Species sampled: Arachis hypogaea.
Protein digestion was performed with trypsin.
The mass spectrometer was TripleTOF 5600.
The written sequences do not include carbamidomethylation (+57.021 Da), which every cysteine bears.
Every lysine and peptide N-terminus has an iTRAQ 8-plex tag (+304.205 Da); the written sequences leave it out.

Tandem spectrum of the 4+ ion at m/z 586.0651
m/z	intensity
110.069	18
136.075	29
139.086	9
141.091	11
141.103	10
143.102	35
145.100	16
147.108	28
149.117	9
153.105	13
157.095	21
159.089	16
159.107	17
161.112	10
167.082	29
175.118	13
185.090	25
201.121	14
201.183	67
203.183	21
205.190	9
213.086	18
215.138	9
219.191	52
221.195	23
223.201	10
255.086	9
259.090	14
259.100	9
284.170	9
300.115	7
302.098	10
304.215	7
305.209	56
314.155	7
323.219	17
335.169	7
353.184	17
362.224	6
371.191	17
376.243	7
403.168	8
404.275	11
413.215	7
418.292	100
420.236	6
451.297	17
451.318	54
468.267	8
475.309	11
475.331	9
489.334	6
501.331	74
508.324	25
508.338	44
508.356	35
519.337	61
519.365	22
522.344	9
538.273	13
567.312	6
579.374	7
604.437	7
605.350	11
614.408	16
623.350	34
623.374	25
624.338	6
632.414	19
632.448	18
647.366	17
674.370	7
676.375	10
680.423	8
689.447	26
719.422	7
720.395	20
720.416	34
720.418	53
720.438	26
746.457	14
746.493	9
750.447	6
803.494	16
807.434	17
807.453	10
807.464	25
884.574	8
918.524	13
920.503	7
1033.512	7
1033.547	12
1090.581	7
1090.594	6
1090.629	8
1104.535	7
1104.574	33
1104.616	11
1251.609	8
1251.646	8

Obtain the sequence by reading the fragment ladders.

Precursor at m/z 586.0651 and 4+, hence neutral mass 2340.231 Da.

From a start of water plus a proton (19.018), the y ions read from the C-terminal end:
y1 451.318: +432.300 = K(+304.21)
y2 508.338: +57.020 = G
y3 623.374: +115.036 = D
y4 720.418: +97.044 = P
y5 807.453: +87.035 = S
y? 1090.594: +283.141 = possibly P + W (order not shown)
The gap from the last y ion to the whole peptide (MH+) is 1250.64, which corresponds to unidentified residues

For the b series, read from the N-terminus and start from a proton (1.007):
b1 418.292: +417.285 = L/I with the terminal +304.21
b2 519.337: +101.045 = T
b4 689.447: +170.110 = possibly A + V, or G + L/I (order not shown)
b5 746.457: +57.010 = G
b6 803.494: +57.037 = G
b7 918.524: +115.030 = maybe D
b8 1033.547: +115.023 = maybe D
b9 1104.574: +71.027 = A
b10 1251.646: +147.072 = F

Sequence with mass gaps: LT[170.110 Da]GG[115.030 Da][115.023 Da]AF[283.141 Da]SPDGK. I and L are not distinguished.

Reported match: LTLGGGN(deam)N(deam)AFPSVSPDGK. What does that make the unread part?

Gap 170.110 -> LG (170.106)
Gap 115.030 -> N(deam) (115.027)
Gap 115.023 -> N(deam) (115.027)
Gap 283.141 -> PSV (283.153)
Whole peptide: calculated 2340.242 Da, measured 2340.231.

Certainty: 99%
Marked peaks:
302.098  int(N(deam)N(deam)A)
305.209  whole tag
371.191  int(PSVS)
418.292  b1
451.318  y1
501.331  b2-H2O
508.338  y2
519.337  b2
604.437  a3
605.350  y3-H2O
614.408  b3-H2O
623.374  y3
689.447  b4
720.418  y4
746.457  b5
803.494  b6
807.453  y5
918.524  b7
1033.547  b8
1090.594  y8
1104.574  b9
1251.646  b10